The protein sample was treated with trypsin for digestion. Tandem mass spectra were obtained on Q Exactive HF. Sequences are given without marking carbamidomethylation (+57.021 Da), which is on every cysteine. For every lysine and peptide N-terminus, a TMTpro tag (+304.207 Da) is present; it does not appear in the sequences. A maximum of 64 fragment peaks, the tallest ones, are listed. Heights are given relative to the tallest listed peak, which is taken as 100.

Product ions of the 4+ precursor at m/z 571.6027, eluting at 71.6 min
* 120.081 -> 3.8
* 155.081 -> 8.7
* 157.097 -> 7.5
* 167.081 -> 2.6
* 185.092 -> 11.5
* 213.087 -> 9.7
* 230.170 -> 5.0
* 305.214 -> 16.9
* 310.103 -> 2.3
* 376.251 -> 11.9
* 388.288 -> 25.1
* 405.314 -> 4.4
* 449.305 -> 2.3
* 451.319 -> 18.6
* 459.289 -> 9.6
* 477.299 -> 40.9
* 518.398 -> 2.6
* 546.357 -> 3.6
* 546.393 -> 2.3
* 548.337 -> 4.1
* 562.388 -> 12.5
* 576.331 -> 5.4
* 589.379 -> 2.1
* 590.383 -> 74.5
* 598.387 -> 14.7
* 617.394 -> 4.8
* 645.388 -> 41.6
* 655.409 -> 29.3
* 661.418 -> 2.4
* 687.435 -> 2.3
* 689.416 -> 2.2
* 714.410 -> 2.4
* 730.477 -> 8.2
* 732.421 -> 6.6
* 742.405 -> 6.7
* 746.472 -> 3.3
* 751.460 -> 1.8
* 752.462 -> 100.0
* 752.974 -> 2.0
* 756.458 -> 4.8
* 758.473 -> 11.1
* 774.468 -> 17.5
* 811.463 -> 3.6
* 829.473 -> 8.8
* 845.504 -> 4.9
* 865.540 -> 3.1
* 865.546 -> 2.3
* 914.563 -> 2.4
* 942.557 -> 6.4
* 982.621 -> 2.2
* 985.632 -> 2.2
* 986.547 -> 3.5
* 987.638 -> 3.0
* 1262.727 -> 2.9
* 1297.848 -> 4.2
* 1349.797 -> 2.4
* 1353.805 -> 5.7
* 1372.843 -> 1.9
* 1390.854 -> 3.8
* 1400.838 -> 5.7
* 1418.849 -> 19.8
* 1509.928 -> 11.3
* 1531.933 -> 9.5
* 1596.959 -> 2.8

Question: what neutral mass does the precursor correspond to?
It comes to 2282.382 Da, via (m/z − 1.00728) × 4.

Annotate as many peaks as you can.
immonium F at 120.081, internal PG at 155.081, internal PS-CO at 157.097, internal PS-H2O at 167.081, internal PS at 185.092, internal PD at 213.087, whole tag at 305.214, b1 at 376.251, a2 at 449.305, y1 at 451.319, b2-H2O at 459.289, b2 at 477.299, internal KL-CO at 518.398, internal KL at 546.393, internal DK at 548.337, a3 at 562.388, b3 at 590.383, y2 at 598.387, internal PDK at 645.388, y3 at 655.409, internal DKL at 661.418, b4 at 687.435, internal SPDK at 732.421, a5 at 746.472, y4 at 752.462, b5-H2O at 756.458, internal PDKL at 758.473, b5 at 774.468, internal PSPDK at 829.473, y5 at 865.546, internal PSPDKL at 942.557, b7 at 986.547, y6 at 1297.848, a8 at 1390.854, b8-H2O at 1400.838, b8 at 1418.849, y8 at 1509.928, b9 at 1531.933, y9 at 1596.959

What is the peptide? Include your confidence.
- ATLPSPDKLPGFK - confident, 99%

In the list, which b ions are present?
b1, b2, b3, b4, b5, b7, b8 and b9.

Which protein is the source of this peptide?
Ubiquitin-like modifier-activating enzyme 1 (Uba1, Q5U300), residues 831 to 843.

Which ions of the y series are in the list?
y1, y2, y3, y4, y5, y6, y8 and y9.